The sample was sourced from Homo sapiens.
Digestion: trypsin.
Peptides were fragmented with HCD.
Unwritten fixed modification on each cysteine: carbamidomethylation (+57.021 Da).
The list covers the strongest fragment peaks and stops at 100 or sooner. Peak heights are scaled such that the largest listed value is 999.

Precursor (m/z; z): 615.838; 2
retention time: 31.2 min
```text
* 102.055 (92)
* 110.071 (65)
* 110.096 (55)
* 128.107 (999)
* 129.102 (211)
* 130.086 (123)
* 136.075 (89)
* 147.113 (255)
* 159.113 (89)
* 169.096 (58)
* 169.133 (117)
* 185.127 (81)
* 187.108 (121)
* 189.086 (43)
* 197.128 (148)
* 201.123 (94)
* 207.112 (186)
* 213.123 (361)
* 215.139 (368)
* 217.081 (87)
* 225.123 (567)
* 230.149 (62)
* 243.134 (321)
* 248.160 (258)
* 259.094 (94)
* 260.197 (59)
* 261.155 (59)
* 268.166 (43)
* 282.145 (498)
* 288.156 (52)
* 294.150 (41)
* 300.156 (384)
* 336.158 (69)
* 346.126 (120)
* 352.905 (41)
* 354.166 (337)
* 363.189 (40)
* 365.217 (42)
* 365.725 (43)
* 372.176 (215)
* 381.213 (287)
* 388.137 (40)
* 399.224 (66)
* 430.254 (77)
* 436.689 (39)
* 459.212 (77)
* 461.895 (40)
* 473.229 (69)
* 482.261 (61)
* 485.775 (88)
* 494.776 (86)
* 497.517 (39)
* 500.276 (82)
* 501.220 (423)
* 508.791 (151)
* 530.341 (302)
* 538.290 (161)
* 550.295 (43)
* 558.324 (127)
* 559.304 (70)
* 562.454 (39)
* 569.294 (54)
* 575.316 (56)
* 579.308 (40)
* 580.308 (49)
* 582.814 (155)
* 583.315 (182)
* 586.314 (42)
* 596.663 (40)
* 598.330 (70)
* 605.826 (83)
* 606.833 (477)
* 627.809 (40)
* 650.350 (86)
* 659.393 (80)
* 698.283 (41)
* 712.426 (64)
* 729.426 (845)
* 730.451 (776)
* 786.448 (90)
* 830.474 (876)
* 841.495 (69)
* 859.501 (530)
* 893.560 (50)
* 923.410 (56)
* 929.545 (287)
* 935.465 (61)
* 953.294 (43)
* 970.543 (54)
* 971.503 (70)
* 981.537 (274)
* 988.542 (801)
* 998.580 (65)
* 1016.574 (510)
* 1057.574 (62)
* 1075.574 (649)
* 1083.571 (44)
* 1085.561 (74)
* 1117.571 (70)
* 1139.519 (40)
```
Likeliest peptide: [+42.0106]-LSEELSGGRLK (fair, 70%); or [+42.0106]-LSEELSGGRIK (speculative, 25%)
Precursor neutral mass: 1229.661 Da
Peaks accounted for (best match): 102.06 -> immonium E, 128.11 -> a1+, 129.10 -> y1-H2O+, 130.09 -> y1-NH3+, 147.11 -> y1+, 189.09 -> internal SE-CO, 201.12 -> internal LS, 215.14 -> a2+, 217.08 -> internal SE, 225.12 -> b2-H2O+, 243.13 -> b2+, 259.09 -> internal EE, 260.20 -> y2+, 346.13 -> internal SEE, 354.17 -> b3-H2O+, 372.18 -> b3+, 430.25 -> y8++, 459.21 -> internal SEEL, 494.78 -> y9++, 501.22 -> b4+, 530.34 -> y5+, 538.29 -> y10++, 606.83 -> precursor-H2O++, 730.45 -> y7+, 841.50 -> y8-H2O+, 859.50 -> y8+, 988.54 -> y9+, 1075.57 -> y10+